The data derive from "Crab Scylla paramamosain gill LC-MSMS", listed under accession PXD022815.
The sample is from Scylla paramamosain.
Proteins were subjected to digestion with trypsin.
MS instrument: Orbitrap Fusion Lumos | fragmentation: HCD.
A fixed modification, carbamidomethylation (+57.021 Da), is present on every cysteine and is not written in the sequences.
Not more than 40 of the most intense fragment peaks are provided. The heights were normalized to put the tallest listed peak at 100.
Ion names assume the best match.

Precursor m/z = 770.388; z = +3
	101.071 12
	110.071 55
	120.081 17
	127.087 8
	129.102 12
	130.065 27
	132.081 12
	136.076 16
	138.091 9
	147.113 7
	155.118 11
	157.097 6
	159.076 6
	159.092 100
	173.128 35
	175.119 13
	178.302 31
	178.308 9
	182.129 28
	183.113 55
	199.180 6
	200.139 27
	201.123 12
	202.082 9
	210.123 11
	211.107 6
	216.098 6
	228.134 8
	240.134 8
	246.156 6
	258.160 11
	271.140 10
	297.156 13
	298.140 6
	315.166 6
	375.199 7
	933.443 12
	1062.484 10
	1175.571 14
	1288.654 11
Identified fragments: {"175.119": "y(1) +R", "246.156": "y(2) +A", "375.199": "y(3) +E", "933.443": "y(8)", "1062.484": "y(9) +E", "1175.571": "y(10) +L", "1288.654": "y(11) +L", "157.097": "b(2) +VG", "271.140": "b(3) +N", "129.102": "a(2)", "216.098": "internal SAG", "297.156": "internal NIS-H2O", "315.166": "internal NIS", "110.071": "H immonium", "159.092": "W immonium"}
Best match: VGNISAGPTSHLLEGVTWDEAR [good]
Calculated mass: 2308.1448 Da
Explained intensity: 42%
Backbone bonds with an ion: 9 of 21
Protein: Class II aldolase/adducin N-terminal domain-containing protein (O3P69_017612, A0AAW0TXE0)
Location: 519-540
Species: Scylla paramamosain
Precursor neutral mass: 2308.142 Da